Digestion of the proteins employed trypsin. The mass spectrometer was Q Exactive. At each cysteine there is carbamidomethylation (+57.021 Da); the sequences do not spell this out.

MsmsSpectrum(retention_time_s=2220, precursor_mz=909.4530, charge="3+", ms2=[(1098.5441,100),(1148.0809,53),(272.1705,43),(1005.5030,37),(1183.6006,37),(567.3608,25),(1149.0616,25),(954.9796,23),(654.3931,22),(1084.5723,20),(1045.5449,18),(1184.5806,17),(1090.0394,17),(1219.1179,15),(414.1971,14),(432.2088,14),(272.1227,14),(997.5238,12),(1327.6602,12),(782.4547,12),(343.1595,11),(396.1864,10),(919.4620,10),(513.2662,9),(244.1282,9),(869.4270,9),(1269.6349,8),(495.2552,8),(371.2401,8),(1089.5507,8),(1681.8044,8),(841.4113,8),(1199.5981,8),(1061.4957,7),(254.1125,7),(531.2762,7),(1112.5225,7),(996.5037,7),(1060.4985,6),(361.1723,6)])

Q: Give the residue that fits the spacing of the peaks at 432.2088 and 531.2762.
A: The interval measures 99.0674 and matches valine (V), residue mass 99.0684.

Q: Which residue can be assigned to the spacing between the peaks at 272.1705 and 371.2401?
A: Delta = 99.0696; match: valine (V) (residue mass 99.0684).

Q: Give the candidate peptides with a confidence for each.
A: TSTAAVWTARPAADQDSSQQSPVVPR
Confidence: 99%

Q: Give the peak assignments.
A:
244.1282 → int. TAA
272.1227 → b3-18
272.1705 → y2
343.1595 → b4-18
361.1723 → b4
371.2401 → y3
414.1971 → b5-18
432.2088 → b5
513.2662 → b6-18
531.2762 → b6
567.3608 → y5
654.3931 → y6
782.4547 → y7
841.4113 → y16^2
919.4620 → y17^2
954.9796 → y18^2
996.5037 → y19-18^2
1005.5030 → y19^2
1045.5449 → b10
1084.5723 → y10
1089.5507 → y20-18^2
1090.0394 → y20-17^2
1098.5441 → y20^2
1148.0809 → y21^2
1183.6006 → y22^2
1199.5981 → y11
1219.1179 → y23^2
1269.6349 → y24^2
1327.6602 → y12
1681.8044 → y16